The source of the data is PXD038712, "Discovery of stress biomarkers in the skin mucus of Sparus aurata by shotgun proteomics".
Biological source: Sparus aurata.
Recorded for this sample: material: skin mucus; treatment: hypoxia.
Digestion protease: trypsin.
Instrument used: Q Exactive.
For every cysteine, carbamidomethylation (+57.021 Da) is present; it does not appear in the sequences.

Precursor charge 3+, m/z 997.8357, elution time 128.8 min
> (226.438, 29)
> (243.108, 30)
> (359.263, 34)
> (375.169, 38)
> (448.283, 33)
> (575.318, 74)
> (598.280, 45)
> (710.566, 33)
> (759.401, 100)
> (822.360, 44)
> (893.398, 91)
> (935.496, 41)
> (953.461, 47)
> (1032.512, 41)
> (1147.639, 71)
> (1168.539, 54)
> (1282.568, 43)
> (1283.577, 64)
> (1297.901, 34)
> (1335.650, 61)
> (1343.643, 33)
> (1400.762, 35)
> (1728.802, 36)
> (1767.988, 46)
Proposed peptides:
- LVTVVHGNDLVNTSFLNFQAMQEDTAK	tentative
Measured neutral mass: 2990.485 Da
Assigned peaks:
* 822.360 = y7
* 893.398 = y8
* 1168.539 = y10
* 1282.568 = y11
* 935.496 = b9
* 1147.639 = b11
* 1283.577 = y11 M+1